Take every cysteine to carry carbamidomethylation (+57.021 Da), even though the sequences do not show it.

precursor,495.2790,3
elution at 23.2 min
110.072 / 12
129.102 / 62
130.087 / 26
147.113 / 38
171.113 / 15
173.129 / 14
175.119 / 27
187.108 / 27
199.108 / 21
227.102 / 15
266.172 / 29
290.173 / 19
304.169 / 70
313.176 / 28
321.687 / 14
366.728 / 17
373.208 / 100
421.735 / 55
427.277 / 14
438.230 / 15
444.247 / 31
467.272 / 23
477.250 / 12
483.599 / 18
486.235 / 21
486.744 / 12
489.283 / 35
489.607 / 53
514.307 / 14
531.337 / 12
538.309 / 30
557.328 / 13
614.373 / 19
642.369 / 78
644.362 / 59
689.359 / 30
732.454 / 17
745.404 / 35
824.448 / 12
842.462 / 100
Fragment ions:
y1 +K: 147.11
y3 +PE: 373.21
y3 2+: 187.11
y4 +A: 444.25
y5 +L: 557.33
y6 +S: 644.36
y7 +T: 745.40
y8 +P: 842.46
y8 2+: 421.74
b4: 427.28
b5 +S: 514.31
b6 +Q: 642.37
b6 2+: 321.69
y1-H2O: 129.10
y1-NH3: 130.09
y8-H2O: 824.45
y9-NH3 2+: 477.25
b6-NH3 2+: 313.18
a6: 614.37
precursor-NH3 3+: 489.61
int(PT-CO): 171.11
int(PT): 199.11
int(PE): 227.10
Possible identities:
1. RKAASQPTSLAPEK (99%)
Mods: none | Intensity explained: 68% | Cleavages seen: 9 of 13 | Precursor neutral mass: 1482.815 Da | Residues the ladder does not order: R1-A4, P12-E13

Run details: The sample under study is from Homo sapiens. Cleavage enzyme: trypsin. Fragmentation technique: HCD.